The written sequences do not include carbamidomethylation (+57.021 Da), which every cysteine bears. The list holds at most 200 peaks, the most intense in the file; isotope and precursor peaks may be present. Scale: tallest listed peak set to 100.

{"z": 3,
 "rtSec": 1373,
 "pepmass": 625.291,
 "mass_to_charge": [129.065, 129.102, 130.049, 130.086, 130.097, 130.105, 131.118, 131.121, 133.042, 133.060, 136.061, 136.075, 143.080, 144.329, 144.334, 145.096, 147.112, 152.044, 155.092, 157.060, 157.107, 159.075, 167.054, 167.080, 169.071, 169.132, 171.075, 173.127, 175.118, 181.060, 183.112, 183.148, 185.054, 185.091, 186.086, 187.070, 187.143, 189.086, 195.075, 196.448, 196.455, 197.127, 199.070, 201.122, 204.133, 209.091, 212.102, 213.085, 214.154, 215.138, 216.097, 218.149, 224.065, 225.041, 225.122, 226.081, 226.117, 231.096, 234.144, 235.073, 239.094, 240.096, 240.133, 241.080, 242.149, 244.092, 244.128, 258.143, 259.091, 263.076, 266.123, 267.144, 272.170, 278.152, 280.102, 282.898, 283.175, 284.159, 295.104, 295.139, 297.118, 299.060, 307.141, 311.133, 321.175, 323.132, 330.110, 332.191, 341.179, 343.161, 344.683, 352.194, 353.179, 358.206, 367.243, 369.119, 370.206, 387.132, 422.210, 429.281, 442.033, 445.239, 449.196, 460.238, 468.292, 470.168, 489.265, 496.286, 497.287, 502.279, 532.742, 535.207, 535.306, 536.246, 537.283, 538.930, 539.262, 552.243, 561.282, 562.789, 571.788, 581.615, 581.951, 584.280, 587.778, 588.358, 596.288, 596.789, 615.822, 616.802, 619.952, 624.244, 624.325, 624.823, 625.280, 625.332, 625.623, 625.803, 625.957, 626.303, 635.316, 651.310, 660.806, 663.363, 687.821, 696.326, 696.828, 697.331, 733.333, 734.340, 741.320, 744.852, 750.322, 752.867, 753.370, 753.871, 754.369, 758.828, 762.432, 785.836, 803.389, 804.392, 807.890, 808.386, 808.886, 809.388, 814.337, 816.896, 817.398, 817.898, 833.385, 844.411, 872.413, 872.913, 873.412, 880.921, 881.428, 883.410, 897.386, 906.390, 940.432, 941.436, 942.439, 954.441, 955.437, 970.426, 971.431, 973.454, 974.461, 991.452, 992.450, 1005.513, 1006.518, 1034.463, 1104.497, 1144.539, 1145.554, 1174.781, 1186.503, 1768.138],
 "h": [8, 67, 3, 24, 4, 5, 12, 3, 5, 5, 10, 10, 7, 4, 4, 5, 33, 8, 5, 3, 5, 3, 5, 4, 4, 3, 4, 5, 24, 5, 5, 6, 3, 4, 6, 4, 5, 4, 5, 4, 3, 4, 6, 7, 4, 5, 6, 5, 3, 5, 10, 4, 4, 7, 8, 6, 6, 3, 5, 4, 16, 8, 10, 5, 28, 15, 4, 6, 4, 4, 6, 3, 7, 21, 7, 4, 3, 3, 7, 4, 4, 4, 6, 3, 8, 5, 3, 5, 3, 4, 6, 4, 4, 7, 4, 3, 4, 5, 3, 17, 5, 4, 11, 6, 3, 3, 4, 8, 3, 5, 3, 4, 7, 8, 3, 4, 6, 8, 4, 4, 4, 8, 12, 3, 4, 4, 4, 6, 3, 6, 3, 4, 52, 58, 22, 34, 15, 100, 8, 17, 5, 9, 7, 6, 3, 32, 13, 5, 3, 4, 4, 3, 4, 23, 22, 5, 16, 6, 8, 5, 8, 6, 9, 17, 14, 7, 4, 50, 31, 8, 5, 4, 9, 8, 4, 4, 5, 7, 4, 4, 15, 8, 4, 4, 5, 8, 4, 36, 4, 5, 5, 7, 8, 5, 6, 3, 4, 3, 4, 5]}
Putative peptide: RPIEEEEGMDDKSPNK
Assignment confidence: 0.99
Other candidates: none found
Formula: C76H124N22O31S
Share of listed intensity explained: 16%
Cleavages seen: 9 of 15
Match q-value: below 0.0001
Source protein: Interleukin enhancer binding factor 3b (ILF3, A0A671Y3T2)
Observed mass: 1872.851 Da
Ion assignments: y_1+ = 147.112 | y_3+ = 358.206 | y_4+ = 445.239 | y_6++ = 344.683 | y_7+ = 803.389 | y_9+ = 991.452 | b_3+ = 367.243 | b_4+ = 496.286 | b_7+ = 883.410 | b_8+ = 940.432 | b_10+ = 1186.503 | b_13++ = 758.828 | y_1-H2O+ = 129.102 | y_1-NH3+ = 130.086 | y_2-NH3+ = 244.128 | y_3-NH3+ = 341.179 | b_3-H2O++ = 175.118 | b_4-NH3++ = 240.133 | b_13-NH3++ = 750.322 | a_4+ = 468.292 | b_4+ M+1 = 497.287 | y_7+ M+1 = 804.392 | b_8+ M+1 = 941.436 | b_8+ M+2 = 942.439 | y_9+ M+1 = 992.450

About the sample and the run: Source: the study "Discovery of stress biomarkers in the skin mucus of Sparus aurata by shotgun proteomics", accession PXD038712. Organism(s): Sparus aurata. Sample conditions: material: skin mucus; treatment: hypoxia. The enzyme used for digestion was trypsin. The mass spectrometer used for acquisition was Q Exactive.